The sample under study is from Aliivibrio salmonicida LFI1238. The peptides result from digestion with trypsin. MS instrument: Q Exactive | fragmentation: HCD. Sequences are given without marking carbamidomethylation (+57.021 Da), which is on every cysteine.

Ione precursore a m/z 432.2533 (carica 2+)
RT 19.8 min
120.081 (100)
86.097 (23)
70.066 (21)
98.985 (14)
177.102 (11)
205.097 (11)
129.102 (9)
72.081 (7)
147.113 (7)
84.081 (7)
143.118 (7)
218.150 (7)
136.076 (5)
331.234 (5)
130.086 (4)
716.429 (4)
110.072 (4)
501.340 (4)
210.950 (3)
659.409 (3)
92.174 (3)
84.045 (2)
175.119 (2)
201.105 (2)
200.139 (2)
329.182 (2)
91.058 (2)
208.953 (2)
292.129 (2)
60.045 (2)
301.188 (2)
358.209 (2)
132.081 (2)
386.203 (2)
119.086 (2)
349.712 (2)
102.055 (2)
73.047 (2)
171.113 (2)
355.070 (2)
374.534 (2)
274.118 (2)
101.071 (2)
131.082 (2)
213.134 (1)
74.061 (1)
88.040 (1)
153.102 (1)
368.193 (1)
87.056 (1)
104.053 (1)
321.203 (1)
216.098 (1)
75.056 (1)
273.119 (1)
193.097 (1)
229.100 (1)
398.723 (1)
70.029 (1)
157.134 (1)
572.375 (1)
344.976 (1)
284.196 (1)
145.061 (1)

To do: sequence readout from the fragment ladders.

Neutral precursor mass: 862.492 Da, from m/z 432.2533 at charge 2+.

y series, C-terminal residue first, counted from water plus a proton (19.018):
y1 147.113: +128.095 = K
y2 218.150: +71.037 = A
y3 331.234: +113.084 = L/I
y5 501.340: +170.106 = tentatively A + V, or G + L/I, order unknown
y6 572.375: +71.035 = A
y7 659.409: +87.034 = S
y8 716.429: +57.020 = G
Going from the last y ion to the whole peptide (MH+): 147.07 = F

Beginning at a proton (1.007), read the b ions from the N-terminus:
b2 205.097: +204.090 = tentatively F + G, order unknown
b3 292.129: +87.032 = S

Combined: FGSA<gap 170.106>LAK. These steps give only the mass of each gap. Each L may be isoleucine.

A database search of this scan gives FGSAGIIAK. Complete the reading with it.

170.106 = GI (calculated 170.106)
The peptide's calculated mass is 862.491 Da.

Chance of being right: 0.99
Identified fragments: y1 = 147.11 | y2 = 218.15 | y3 = 331.23 | y5 = 501.34 | y6 = 572.38 | y7 = 659.41 | y8 = 716.43 | b2 = 205.10 | b3 = 292.13 | y1-H2O = 129.10 | y1-NH3 = 130.09 | y2-H2O = 200.14 | y7-H2O(2+) = 321.20 | y8-H2O(2+) = 349.71 | b3-H2O = 274.12 | a2 = 177.10 | int GI-CO = 143.12 | int GS = 145.06 | int GI = 171.11 | int GSA = 216.10 | int GSAG = 273.12 | int GII = 284.20 | int SAGI = 329.18 | Imm-S = 60.05 | Imm-K-NH3 = 84.08 | Imm-L/I = 86.10 | Imm-F = 120.08